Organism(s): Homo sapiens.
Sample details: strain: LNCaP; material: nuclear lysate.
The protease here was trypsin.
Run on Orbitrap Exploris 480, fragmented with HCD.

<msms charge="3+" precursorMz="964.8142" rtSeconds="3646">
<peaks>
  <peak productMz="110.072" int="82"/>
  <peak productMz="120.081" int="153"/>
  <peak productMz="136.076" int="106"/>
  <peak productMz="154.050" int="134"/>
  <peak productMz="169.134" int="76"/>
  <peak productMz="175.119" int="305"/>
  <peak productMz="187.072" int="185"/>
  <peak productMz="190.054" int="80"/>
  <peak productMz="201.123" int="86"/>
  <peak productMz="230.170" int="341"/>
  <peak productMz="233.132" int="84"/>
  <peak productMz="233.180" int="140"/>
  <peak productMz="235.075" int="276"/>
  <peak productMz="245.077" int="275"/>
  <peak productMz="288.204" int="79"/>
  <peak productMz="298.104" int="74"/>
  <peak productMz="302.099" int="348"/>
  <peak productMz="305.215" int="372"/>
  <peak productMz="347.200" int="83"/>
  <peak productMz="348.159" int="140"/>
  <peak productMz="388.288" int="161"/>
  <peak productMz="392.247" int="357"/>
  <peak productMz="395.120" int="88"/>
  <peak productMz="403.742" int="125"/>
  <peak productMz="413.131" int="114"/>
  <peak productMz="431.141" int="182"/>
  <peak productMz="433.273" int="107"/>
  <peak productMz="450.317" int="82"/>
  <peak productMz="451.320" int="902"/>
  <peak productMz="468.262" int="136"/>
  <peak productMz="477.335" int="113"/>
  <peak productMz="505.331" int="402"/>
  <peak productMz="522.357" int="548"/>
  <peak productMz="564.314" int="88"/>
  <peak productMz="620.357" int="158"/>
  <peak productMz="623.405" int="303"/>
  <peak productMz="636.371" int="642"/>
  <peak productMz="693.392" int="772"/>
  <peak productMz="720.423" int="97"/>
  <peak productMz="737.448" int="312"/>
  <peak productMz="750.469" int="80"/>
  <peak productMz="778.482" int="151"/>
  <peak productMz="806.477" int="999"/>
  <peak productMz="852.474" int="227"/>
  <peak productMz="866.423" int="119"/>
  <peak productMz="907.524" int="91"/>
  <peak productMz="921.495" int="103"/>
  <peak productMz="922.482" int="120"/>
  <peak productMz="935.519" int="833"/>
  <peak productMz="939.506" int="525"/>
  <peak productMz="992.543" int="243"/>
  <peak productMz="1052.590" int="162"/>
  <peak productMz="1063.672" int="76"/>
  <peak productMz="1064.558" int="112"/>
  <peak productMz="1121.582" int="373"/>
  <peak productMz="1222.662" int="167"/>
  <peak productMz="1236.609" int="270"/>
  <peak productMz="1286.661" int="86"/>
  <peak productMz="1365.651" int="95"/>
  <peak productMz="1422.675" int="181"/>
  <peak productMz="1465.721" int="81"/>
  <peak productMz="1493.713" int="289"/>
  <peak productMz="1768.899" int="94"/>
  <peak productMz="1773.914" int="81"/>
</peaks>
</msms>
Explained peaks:
ion	m/z
y_1 +K[TMTpro]	451.32
y_2 +A	522.36
y_3 +T	623.41
y_4 +N	737.45
y_5 +D	852.47
y_6 +S	939.51
y_7 +L	1052.59
y_9 +SM[Oxidation]	1286.66
b_1 +[TMTpro]-S	392.25
b_2 +I	505.33
b_3 +M	636.37
b_4 +G	693.39
b_5 +L	806.48
b_6 +E	935.52
b_7 +G	992.54
b_8 +E	1121.58
b_9 +D	1236.61
b_10 +E	1365.65
b_11 +G	1422.68
b_12 +A	1493.71
y_4-17	720.42
y_6-18	921.50
y_6-17	922.48
y_9-64	1222.66
a_2	477.34
a_5	778.48
a_6	907.52
a_12	1465.72
internal-EG	187.07
internal-IS	201.12
internal-SM[Oxidation]	235.08
internal-ED	245.08
internal-GED	302.10
internal-ISM[Oxidation]	348.16
internal-EGED	431.14
cleaved tag	305.22
Suggested sequence: [TMTpro]-SIMGLEGEDEGAISM[Oxidation]LSDNTAK[TMTpro], 0.99
Elemental formula: C108[13C]14H204N26[15N]4O45S2
Theoretical neutral mass: 2891.4389 Da
Precursor mass error: -6.3 ppm
Explained intensity: 77%
Cleavages seen: 20 of 21
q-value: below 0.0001
Protein match: Sec1 family domain-containing protein 1 (SCFD1, Q8WVM8)
Residues: 360-381
Species: Homo sapiens
Order not fixed by the main ion series: S14-M15